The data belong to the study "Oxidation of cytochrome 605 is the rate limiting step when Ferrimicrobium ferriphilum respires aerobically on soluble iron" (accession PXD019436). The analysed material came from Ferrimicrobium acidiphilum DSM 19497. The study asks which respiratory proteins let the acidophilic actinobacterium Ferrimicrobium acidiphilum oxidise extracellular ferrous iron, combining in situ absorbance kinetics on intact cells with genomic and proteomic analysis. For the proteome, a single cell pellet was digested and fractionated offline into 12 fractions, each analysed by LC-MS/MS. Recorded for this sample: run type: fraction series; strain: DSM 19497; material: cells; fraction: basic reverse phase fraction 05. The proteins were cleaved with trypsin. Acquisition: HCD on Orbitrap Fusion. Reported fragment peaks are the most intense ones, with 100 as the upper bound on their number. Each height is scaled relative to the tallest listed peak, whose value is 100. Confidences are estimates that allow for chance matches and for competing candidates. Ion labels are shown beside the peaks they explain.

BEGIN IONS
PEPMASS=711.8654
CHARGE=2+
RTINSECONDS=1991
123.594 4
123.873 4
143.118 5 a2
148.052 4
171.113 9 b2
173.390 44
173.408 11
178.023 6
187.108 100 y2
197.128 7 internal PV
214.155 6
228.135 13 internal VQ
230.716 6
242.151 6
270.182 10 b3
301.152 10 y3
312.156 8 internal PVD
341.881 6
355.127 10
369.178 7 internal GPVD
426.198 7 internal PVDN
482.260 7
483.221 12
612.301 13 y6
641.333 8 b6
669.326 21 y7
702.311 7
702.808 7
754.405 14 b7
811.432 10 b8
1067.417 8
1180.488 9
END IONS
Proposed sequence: GLVQQDLGPVDNPA
Match confidence: near certain
Monoisotopic mass: 1421.7151 Da
Explained intensity: 61%
Protein: Molybdate ABC transporter periplasmic substrate-binding protein (FEAC_29540, A0A0D8FQA8)
Species: Ferrimicrobium acidiphilum
Observed mass: 1421.716 Da
Cleavage: one end was not made by the enzyme
Order not shown by the fragments: G1-L2, Q4-D6, P9-D11, P13-A14